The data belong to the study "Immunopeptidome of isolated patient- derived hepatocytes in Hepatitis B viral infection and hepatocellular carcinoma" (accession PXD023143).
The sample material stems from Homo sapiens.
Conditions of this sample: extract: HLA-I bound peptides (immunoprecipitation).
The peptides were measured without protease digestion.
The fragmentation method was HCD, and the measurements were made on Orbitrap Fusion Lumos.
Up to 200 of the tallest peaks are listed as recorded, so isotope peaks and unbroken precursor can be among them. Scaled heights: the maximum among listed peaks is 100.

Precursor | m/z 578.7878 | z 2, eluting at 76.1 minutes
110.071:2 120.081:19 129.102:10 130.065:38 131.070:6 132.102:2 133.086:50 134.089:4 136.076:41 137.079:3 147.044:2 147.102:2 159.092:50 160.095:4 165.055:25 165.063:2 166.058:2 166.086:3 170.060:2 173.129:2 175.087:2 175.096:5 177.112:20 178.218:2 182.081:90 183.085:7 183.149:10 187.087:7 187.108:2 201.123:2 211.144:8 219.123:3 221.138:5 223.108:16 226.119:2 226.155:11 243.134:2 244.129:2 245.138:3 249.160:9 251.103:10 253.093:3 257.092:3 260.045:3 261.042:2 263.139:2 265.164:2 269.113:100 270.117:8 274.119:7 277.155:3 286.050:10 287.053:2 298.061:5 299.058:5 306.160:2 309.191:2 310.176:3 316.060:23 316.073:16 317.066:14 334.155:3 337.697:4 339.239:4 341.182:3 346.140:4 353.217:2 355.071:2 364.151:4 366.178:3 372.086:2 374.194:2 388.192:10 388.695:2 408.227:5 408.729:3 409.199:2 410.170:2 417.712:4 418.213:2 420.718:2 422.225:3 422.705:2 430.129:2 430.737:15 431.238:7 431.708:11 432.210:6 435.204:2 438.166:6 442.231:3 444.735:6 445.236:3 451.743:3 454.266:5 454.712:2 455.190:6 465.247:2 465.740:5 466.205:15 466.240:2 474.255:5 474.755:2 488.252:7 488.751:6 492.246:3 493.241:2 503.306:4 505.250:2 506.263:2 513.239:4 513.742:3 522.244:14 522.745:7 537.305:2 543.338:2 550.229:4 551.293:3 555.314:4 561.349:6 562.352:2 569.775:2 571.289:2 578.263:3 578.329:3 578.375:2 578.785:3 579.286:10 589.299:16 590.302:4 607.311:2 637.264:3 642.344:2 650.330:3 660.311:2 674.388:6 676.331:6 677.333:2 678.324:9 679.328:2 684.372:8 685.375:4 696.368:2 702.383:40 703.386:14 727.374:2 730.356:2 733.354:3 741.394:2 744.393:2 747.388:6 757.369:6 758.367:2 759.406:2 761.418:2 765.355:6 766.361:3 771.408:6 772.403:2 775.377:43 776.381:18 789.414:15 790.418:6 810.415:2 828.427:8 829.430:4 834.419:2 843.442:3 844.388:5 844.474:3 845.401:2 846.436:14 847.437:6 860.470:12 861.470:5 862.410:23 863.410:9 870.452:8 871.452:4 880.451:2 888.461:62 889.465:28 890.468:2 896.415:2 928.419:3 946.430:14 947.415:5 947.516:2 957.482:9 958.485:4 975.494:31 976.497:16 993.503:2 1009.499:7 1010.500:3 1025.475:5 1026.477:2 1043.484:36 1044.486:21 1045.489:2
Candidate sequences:
1. LPKDTFWSY - 0.99
Formula: C57H77N11O15; Error: +0.9 ppm; Share of listed intensity explained: 56%; Bond coverage: 8 of 8; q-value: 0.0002; Species: Homo sapiens; Order not fixed by the main ion series: none
Ions assigned: 269.113 y2, 182.081 y1, 888.461 b7, 159.092 imm. W, 775.377 internal PKDTFW, 136.076 imm. Y, 702.383 b6, 1043.484 y8, 975.494 b8, 889.465 b7 M+1, 1044.486 y8 M+1, 120.081 imm. F, 776.381 internal PKDTFW M+1, 976.497 b8 M+1, 589.299 internal PKDTF, 946.430 y7, 703.386 b6 M+1, 522.244 y8²⁺, 860.470 a7, 226.155 internal PK, 183.149 a2, 251.103 y2-H2O, 957.482 b8-H2O, 270.117 y2 M+1, 684.372 b6-H2O, 870.452 b7-H2O, 211.144 b2, 488.252 b8²⁺, 183.085 y1 M+1, 522.745 y8²⁺ M+1, 274.119 internal WS, 455.190 y3, 674.388 a6, 488.751 b8²⁺ M+1, 444.735 b7²⁺, 861.470 a7 M+1, 454.266 b4, 1025.475 y8-H2O, 871.452 b7-H2O M+1, 550.229 internal DTFW, 339.239 b3, 555.314 b5, 685.375 b6-H2O M+1, 160.095 imm. W M+1, 346.140 internal DTF-H2O, 364.151 internal DTF, 590.302 internal PKDTF M+1, 958.485 b8-H2O M+1, 513.239 y8-H2O²⁺, 137.079 imm. Y M+1, 341.182 internal PKD, 578.785 precursor²⁺, 445.236 b7²⁺ M+1, 492.246 internal KDTF, 513.742 y8-H2O²⁺ M+1, 442.231 internal PKDT, 334.155 internal FW, 219.123 b4-NH3²⁺, 928.419 y7-H2O, 1026.477 y8-H2O M+1, 244.129 internal KD, 306.160 internal FW-CO, 537.305 b5-H2O, 890.468 b7 M+2, 435.204 internal TFW, 1045.489 y8 M+2